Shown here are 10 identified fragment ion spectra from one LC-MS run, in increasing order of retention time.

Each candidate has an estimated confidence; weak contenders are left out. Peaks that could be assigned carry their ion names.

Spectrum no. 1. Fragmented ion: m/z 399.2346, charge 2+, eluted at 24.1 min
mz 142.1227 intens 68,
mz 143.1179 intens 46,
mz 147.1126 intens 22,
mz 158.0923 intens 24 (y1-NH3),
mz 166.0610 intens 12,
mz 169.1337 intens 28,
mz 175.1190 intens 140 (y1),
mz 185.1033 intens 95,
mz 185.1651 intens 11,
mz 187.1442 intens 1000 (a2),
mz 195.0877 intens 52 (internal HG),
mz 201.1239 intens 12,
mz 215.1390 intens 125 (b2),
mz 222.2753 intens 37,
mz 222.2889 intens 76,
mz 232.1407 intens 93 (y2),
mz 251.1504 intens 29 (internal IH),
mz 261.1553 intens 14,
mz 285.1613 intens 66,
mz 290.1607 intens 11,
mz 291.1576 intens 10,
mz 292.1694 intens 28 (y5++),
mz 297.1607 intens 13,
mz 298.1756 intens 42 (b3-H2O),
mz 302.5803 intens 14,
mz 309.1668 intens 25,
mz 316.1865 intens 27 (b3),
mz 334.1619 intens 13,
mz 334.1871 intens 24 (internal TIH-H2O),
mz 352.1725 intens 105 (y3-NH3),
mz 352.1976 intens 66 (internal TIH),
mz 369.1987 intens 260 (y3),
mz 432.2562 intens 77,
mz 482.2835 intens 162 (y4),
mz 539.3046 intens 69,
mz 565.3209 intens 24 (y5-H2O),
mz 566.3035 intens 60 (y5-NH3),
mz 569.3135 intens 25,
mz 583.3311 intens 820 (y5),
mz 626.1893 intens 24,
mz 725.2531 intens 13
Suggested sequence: TITIHGR, 0.99
Mass error: -1.1 ppm | Share of listed intensity explained: 80% | Protein match: protein-disulfide reductase (KK1_019387, A0A151TCK6) | Taxon: Cajanus cajan

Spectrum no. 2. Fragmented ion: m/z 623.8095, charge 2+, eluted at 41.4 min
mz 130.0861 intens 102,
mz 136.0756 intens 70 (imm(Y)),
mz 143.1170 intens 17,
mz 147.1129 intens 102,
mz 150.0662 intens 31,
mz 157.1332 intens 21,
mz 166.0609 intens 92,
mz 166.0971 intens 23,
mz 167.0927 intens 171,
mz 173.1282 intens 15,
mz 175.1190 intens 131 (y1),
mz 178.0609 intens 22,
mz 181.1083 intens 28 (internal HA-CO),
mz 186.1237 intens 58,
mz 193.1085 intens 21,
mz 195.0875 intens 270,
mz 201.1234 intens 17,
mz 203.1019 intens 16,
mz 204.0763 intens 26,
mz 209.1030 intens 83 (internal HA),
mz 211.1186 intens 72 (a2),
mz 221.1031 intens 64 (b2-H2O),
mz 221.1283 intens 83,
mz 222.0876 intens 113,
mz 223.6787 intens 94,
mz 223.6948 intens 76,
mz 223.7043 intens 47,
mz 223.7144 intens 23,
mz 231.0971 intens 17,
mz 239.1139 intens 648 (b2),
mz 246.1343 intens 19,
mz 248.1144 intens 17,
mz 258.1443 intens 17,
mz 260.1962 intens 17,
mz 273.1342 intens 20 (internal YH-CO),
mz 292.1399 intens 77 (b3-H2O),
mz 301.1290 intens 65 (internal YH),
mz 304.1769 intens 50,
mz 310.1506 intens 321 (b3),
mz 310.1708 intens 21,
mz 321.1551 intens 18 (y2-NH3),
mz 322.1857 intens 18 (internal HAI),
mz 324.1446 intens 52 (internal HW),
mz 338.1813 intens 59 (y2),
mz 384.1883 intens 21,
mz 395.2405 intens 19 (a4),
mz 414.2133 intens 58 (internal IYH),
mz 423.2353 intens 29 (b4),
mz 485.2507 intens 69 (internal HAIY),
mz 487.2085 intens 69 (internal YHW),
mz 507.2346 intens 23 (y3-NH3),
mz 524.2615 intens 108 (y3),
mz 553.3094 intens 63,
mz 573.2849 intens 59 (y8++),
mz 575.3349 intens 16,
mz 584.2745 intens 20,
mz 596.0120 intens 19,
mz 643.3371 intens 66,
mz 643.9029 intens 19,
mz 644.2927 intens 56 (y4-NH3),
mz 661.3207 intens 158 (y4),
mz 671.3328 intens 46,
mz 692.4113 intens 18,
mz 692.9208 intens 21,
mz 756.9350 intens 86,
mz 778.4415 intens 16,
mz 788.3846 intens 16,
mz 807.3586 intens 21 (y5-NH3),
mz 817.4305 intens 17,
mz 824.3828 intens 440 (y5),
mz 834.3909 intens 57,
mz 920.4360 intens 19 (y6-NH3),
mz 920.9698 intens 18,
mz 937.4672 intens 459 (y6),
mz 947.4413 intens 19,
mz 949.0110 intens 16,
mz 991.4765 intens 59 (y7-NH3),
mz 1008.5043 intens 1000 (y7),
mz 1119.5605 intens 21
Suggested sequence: THAIYHWYR, 0.99
Mass error: +0.1 ppm | Share of listed intensity explained: 67% | Protein match: Purple acid phosphatase (KK1_003579, A0A151SR68) | Taxon: Cajanus cajan

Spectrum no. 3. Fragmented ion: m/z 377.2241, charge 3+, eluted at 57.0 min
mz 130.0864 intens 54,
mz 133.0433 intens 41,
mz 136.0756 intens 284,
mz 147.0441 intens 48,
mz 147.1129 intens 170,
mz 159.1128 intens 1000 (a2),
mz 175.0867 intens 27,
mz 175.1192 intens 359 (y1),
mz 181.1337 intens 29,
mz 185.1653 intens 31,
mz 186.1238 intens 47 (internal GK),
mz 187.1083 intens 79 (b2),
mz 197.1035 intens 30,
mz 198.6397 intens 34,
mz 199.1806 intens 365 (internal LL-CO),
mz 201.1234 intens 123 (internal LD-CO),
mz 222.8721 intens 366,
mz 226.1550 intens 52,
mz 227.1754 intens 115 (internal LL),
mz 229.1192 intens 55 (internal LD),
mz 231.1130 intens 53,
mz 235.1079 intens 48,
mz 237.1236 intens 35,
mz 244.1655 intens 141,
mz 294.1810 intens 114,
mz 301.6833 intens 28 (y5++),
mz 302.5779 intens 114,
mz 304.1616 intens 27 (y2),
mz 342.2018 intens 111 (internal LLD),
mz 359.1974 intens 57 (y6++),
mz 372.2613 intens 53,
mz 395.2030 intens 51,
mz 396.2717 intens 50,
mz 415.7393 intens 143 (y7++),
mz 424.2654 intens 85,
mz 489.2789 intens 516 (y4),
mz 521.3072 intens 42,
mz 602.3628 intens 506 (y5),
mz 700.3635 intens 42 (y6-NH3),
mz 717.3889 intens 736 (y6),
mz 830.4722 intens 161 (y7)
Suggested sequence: SVLLDIGKER, 0.99
Mass error: +0.2 ppm | Share of listed intensity explained: 70% | Protein match: Selenoprotein O (KK1_008240, A0A151U8D8) | Taxon: Cajanus cajan

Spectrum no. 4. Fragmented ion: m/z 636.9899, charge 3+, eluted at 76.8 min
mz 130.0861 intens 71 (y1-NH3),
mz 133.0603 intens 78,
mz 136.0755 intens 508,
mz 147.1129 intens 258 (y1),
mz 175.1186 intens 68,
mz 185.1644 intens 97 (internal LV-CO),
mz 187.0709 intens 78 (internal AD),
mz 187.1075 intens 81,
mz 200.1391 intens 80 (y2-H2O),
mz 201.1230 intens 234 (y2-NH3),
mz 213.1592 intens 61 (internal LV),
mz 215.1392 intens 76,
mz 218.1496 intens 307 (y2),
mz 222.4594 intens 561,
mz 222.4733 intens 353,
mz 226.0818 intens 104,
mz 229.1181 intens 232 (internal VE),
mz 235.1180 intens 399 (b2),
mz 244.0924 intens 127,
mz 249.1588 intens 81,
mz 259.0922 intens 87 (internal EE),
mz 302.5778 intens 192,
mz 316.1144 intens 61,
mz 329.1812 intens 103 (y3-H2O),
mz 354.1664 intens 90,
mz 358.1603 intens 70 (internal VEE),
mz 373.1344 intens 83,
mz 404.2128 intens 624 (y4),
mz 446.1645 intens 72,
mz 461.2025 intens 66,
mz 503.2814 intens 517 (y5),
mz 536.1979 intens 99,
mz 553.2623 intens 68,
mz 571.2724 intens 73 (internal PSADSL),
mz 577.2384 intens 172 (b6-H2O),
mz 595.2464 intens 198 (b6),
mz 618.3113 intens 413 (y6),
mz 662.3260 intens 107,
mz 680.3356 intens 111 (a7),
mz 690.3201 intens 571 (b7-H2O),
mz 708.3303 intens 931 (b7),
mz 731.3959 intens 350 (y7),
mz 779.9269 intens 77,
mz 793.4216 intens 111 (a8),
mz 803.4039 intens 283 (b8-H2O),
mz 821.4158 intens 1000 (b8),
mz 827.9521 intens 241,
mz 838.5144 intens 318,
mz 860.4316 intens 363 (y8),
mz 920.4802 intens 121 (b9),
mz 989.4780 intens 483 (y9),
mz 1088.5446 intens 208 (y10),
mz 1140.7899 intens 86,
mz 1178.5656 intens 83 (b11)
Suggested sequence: HPSADSLLVEEIDVGEAK, 0.99
Mass error: +0.1 ppm | Share of listed intensity explained: 71% | Protein match: Methionyl-tRNA synthetase (KK1_024333, A0A151SG64) | Taxon: Cajanus cajan

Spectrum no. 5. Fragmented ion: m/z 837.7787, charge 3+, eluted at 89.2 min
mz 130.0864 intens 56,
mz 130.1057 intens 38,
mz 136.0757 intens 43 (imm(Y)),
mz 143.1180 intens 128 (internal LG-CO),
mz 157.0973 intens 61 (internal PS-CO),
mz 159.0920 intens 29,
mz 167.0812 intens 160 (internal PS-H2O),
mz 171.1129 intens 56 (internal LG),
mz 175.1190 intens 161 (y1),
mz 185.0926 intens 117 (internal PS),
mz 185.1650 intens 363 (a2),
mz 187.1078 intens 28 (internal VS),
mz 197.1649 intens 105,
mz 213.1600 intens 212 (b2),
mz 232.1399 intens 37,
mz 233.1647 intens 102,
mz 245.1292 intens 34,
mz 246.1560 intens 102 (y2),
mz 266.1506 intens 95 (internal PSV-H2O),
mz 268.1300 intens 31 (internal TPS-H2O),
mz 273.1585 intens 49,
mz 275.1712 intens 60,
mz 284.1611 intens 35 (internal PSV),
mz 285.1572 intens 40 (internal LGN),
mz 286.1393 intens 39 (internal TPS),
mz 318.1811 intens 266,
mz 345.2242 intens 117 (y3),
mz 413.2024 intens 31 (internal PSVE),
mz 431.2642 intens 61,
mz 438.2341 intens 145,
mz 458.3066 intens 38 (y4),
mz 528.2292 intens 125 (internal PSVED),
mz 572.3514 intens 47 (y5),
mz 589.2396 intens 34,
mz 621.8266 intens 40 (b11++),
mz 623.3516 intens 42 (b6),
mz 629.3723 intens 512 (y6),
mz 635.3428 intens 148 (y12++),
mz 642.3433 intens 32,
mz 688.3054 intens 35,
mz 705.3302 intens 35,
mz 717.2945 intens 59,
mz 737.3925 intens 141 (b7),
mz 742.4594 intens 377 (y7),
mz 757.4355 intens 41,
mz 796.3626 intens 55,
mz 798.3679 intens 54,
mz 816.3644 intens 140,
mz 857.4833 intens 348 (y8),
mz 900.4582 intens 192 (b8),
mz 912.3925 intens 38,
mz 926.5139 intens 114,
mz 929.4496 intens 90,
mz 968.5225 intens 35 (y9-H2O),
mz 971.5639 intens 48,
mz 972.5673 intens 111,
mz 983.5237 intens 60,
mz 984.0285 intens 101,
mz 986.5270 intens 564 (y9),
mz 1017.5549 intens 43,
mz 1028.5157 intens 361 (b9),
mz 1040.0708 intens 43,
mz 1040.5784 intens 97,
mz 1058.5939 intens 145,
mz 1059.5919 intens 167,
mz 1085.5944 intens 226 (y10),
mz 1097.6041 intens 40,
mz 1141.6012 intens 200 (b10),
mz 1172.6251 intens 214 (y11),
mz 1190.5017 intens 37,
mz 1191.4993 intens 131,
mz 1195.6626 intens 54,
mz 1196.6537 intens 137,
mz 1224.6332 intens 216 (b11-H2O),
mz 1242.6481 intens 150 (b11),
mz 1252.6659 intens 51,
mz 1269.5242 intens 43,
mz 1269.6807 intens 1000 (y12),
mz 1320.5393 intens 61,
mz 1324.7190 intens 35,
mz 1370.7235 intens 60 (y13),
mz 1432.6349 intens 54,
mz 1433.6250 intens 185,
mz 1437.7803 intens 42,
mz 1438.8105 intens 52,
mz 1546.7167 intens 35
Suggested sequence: VIVSSHNYQLTPSVEDLGNLVAR, 0.99
Mass error: +0.5 ppm | Share of listed intensity explained: 66%

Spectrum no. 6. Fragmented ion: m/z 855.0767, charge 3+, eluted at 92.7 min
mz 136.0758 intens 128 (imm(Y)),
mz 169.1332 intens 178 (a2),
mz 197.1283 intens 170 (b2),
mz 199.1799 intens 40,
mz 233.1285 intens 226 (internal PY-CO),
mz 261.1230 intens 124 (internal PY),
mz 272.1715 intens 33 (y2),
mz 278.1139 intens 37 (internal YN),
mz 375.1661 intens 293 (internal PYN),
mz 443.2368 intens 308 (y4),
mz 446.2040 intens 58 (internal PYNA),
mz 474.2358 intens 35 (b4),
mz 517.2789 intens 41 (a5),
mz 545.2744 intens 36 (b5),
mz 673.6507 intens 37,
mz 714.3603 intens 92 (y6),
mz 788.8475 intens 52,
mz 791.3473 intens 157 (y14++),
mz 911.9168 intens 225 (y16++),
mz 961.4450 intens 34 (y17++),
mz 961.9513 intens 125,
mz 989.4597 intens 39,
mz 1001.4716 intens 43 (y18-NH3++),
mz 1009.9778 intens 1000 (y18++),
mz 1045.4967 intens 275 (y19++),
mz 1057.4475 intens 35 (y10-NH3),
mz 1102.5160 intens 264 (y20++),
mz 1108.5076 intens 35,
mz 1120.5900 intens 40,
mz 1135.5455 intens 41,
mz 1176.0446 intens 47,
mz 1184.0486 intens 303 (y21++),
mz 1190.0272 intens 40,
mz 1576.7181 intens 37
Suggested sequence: VPYNAPVIQFSSWMGGDRDGNPR, 0.90
Mass error: +0.3 ppm | Share of listed intensity explained: 88%

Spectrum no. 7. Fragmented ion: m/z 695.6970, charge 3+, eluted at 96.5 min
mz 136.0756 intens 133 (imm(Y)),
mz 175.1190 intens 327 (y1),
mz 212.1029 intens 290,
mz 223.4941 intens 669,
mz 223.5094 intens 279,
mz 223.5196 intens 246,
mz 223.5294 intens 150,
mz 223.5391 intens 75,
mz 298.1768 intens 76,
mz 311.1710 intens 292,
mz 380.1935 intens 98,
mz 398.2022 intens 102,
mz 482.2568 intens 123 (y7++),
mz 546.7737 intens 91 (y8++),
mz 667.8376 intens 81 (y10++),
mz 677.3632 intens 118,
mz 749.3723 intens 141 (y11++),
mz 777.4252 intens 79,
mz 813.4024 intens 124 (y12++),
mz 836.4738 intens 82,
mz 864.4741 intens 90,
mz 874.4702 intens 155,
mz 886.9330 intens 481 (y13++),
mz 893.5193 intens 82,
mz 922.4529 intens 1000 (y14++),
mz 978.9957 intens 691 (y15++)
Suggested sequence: KLAFQYLEELRNEFER, 0.99
Mass error: +0.0 ppm | Share of listed intensity explained: 53% | Protein match: 25.3 kDa vesicle transport protein (KK1_027707, A0A151S6L2) | Taxon: Cajanus cajan

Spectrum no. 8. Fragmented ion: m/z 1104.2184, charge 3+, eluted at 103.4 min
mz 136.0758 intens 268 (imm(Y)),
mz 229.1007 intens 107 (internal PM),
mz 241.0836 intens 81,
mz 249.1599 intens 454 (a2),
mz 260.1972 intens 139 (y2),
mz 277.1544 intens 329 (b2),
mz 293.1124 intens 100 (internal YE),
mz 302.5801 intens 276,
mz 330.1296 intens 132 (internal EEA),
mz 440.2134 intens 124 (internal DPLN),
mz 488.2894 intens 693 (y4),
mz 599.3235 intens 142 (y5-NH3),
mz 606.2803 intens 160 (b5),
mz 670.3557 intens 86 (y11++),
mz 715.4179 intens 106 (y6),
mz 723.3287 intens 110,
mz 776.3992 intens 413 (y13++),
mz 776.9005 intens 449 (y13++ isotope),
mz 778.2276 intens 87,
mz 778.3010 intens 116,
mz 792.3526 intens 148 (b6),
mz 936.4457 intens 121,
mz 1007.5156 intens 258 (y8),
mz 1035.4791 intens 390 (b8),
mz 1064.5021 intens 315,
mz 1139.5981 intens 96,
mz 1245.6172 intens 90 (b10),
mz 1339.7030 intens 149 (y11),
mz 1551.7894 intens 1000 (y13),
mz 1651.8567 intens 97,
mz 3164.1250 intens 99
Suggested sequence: LYEEAWKDPLNDSVVPDGFKEYVQPMLK, 0.90
Mass error: +2.0 ppm | Share of listed intensity explained: 80% | Protein match: Acyl-coenzyme A oxidase (KK1_013466, A0A151TJD3) | Taxon: Cajanus cajan

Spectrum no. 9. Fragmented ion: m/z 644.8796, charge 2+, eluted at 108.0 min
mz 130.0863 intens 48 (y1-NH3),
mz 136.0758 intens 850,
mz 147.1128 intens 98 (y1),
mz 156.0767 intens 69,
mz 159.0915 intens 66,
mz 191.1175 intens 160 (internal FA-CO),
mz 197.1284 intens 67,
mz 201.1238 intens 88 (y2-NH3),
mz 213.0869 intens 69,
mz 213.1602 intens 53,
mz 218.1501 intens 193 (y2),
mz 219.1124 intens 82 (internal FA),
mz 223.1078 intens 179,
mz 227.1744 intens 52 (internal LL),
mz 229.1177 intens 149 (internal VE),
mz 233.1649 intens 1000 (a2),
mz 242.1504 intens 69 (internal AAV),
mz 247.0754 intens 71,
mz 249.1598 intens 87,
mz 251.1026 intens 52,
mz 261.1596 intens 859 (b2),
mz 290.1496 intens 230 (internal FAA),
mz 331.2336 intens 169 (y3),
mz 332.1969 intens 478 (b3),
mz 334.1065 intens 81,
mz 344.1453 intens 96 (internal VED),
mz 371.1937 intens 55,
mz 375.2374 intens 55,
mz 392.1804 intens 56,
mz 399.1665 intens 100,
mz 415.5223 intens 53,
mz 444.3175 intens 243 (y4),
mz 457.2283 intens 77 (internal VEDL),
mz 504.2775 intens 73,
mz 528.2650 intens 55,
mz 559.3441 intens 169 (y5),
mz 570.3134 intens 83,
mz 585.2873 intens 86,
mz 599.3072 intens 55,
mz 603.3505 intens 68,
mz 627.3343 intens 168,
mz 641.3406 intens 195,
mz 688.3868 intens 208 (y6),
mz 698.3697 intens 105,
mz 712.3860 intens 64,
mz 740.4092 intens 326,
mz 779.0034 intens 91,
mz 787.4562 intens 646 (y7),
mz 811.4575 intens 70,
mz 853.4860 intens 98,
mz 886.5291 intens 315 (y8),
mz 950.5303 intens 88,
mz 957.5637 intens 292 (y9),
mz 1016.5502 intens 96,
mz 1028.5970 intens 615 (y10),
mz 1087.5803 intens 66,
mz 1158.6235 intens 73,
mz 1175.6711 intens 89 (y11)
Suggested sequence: IFAAVVEDLLAK, 0.99
Mass error: +0.6 ppm | Share of listed intensity explained: 63% | Protein match: Pectin acetylesterase (KK1_011985, A0A151TFB9) | Taxon: Cajanus cajan
Likely also present: YSMDLYAAYIVESLRH/3 at m/z 644.32, with y1 156.0767, b2 251.1026, y5 641.3406, y6 740.4092, y7 853.4860, y8 1016.5502, y10 1158.6235

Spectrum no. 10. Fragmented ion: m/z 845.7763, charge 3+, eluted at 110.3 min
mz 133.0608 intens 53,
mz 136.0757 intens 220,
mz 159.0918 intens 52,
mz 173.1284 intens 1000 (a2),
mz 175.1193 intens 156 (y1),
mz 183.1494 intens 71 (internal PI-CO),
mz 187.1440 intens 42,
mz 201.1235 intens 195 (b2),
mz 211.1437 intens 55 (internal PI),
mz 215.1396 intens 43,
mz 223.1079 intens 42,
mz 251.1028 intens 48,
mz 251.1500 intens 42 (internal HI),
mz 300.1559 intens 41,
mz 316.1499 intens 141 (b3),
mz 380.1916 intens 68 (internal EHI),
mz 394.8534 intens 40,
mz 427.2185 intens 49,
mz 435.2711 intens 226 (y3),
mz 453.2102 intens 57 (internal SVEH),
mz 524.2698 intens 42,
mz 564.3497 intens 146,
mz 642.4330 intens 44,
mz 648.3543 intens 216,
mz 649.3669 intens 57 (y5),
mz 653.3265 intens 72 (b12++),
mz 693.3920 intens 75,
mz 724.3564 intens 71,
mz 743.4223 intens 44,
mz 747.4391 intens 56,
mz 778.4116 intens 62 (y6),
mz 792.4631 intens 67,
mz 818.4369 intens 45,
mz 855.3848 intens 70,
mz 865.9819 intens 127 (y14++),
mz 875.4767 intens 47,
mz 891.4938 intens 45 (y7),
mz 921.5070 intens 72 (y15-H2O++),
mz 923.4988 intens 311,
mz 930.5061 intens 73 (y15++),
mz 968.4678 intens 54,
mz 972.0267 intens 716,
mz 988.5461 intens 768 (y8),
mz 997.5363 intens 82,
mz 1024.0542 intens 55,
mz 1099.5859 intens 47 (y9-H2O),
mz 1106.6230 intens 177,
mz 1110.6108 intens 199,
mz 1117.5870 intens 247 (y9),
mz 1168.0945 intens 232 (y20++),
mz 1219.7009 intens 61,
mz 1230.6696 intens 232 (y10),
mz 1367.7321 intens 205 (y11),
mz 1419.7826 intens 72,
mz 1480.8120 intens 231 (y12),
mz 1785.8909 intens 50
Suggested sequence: SLDSSSVEHILHLEPIEVDIFR, 0.99
Mass error: +2.1 ppm | Share of listed intensity explained: 57% | Protein match: acyl-CoA hydrolase (KK1_019031, A0A151TBQ2) | Taxon: Cajanus cajan

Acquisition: Sampled organism(s): Cajanus cajan. Sample details: material: leaf. Protease: trypsin. Source instrument: Q Exactive HF.